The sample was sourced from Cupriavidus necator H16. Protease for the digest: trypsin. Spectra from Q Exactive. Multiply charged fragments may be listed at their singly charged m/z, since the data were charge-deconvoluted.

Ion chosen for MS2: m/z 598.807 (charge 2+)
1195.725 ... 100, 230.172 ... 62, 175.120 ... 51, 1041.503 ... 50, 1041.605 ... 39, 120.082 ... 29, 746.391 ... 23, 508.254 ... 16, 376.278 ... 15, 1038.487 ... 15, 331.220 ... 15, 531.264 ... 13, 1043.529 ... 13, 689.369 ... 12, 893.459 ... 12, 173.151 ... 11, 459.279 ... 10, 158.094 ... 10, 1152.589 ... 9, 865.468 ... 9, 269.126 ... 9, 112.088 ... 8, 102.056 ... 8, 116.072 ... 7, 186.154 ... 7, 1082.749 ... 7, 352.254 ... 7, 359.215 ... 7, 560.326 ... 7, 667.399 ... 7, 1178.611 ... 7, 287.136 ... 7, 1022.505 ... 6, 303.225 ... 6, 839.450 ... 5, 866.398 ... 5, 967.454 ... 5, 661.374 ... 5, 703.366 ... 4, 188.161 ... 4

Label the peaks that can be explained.
ion	m/z
imm. E	102.056
imm. R-NH3	112.088
imm. F	120.082
y1-NH3	158.094
y1	175.120
whole tag	230.172
y2-NH3	287.136
a1	303.225
b1	331.220
b2	459.279
y4	508.254
b3	560.326
a4	661.374
b4	689.369
b5	746.391
a6	865.468
y7	866.398
b6	893.459
b7	1022.505

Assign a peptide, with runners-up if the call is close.
(tmt)-TQTEGFER (prob. 99%)

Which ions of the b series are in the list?
b1, b2, b3, b4, b5, b6 and b7.

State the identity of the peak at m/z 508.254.
The signal at m/z 508.254 is annotated y4: the last 4 residues (GFER), charge 1+.

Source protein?
Tol-Pal system protein TolQ (exbB2, Q0K7W2), residues 53 to 60; the same sequence is also encoded elsewhere (other genes: 1).